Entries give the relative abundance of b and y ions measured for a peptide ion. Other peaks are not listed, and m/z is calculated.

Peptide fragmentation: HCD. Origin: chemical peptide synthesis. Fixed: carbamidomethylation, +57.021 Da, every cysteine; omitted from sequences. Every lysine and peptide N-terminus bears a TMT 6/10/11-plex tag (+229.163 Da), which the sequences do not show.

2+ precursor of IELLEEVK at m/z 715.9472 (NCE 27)
376.276=100% [y1]
343.254=94% [b1]
472.297=81% [b2]
475.344=78% [y2]
733.429=77% [y4]
698.465=74% [b4]
604.387=69% [y3]
585.381=58% [b3]
827.508=50% [b5]
1088.640=50% [y7]
846.513=47% [y5]
956.550=43% [b6]
959.597=38% [y6]
1055.619=33% [b7]

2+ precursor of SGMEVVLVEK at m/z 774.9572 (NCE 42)
634.307=100% [b4]
733.375=69% [b5]
832.444=51% [b6]
376.276=48% [y1]
374.224=29% [b2]
945.528=25% [b7]
505.318=24% [y2]
604.387=21% [y3]
317.202=20% [b1]
717.471=20% [y4]
505.264=19% [b3]
816.539=10% [y5]
1044.596=6% [b8]
915.608=4% [y6]
1173.639=1% [b9]
1232.712=1% [y9]

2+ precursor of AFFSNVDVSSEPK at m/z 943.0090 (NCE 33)
473.328=100% [y2]
301.207=23% [b1]
1010.514=23% [b7]
448.276=22% [b2]
595.344=16% [b3]
776.435=16% [y5]
875.504=16% [y6]
796.419=12% [b5]
895.488=10% [b6]
990.531=10% [y7]
682.376=9% [b4]
1412.690=9% [b11]
689.403=8% [y4]
1109.583=7% [b8]
376.276=6% [y1]
602.371=6% [y3]
1290.674=5% [y10]
1089.599=3% [y8]
1196.615=3% [b9]
1203.642=3% [y9]
1437.742=3% [y11]
1283.647=2% [b10]
1584.811=2% [y12]

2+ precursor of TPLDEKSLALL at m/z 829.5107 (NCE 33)
707.421=100% [b9++]
331.218=92% [b1]
763.963=82% [b10++]
671.903=49% [b8++]
656.382=39% [b4]
1327.803=37% [y10]
1002.640=22% [y7]
615.361=12% [b7++]
571.845=10% [b6++]
664.405=7% [y10++]
873.597=7% [y6]
785.424=5% [b5]
541.355=4% [b3]
1117.667=4% [y8]
245.186=3% [y2]
1230.751=2% [y9]

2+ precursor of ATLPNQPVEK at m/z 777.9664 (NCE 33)
515.339=100% [b3]
1040.594=87% [y7]
701.440=70% [y4]
402.255=55% [b2]
376.276=34% [y1]
854.493=31% [b6]
301.207=24% [b1]
505.318=19% [y2]
520.801=9% [y7++]
726.435=9% [b5]
1153.678=8% [y8]
1179.657=8% [b9]
1254.725=8% [y9]
829.498=7% [y5]
943.541=7% [y6]
1050.615=5% [b8]
577.343=3% [y8++]
604.387=3% [y3]
612.392=2% [b4]

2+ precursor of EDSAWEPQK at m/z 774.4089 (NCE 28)
601.387=100% [y3]
947.431=60% [b6]
474.240=44% [b2]
632.309=22% [b4]
818.388=20% [b5]
376.276=19% [y1]
1074.578=19% [y7]
730.430=18% [y4]
359.213=12% [b1]
916.509=11% [y5]
561.272=10% [b3]
987.546=5% [y6]
1172.542=5% [b8]
1189.605=5% [y8]
504.334=3% [y2]
1044.484=1% [b7]

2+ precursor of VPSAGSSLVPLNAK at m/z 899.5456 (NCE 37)
771.493=100% [y5]
329.239=70% [b1]
376.276=20% [y1]
561.356=17% [y3]
928.530=16% [b8]
1027.599=15% [b9]
447.313=14% [y2]
1469.853=12% [y13]
815.446=11% [b7]
870.561=10% [y6]
513.323=4% [b3]
584.361=4% [b4]
674.440=4% [y4]
641.382=3% [b5]
728.414=3% [b6]
983.645=3% [y7]
1214.731=3% [y10]
426.291=2% [b2]
1070.677=2% [y8]
735.430=1% [y13++]
1157.709=1% [y9]
1285.768=1% [y11]
1372.800=1% [y12]

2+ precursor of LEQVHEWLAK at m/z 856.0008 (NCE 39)
600.355=100% [b3]
699.424=61% [b4]
472.297=58% [b2]
746.476=57% [y4]
447.313=55% [y2]
376.276=51% [y1]
965.525=49% [b6]
1012.578=39% [y6]
836.483=38% [b5]
560.397=35% [y3]
875.519=35% [y5]
343.254=31% [b1]
1151.605=22% [b7]
483.266=15% [b6++]
1264.689=13% [b8]
1111.646=12% [y7]
418.745=9% [b5++]
1335.726=8% [b9]
1368.747=7% [y9]
1239.705=6% [y8]
576.306=5% [b7++]
506.793=3% [y6++]
684.877=3% [y9++]

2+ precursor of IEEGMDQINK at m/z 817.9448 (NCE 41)
904.428=100% [b6]
472.297=91% [b2]
343.254=87% [b1]
490.319=77% [y2]
376.276=62% [y1]
601.339=51% [b3]
658.361=48% [b4]
1032.487=36% [b7]
731.461=28% [y4]
603.403=25% [y3]
789.401=19% [b5]
846.488=9% [y5]
1034.550=9% [y7]
1145.571=8% [b8]
1163.593=5% [y8]
1292.635=5% [y9]
1259.614=4% [b9]
977.529=3% [y6]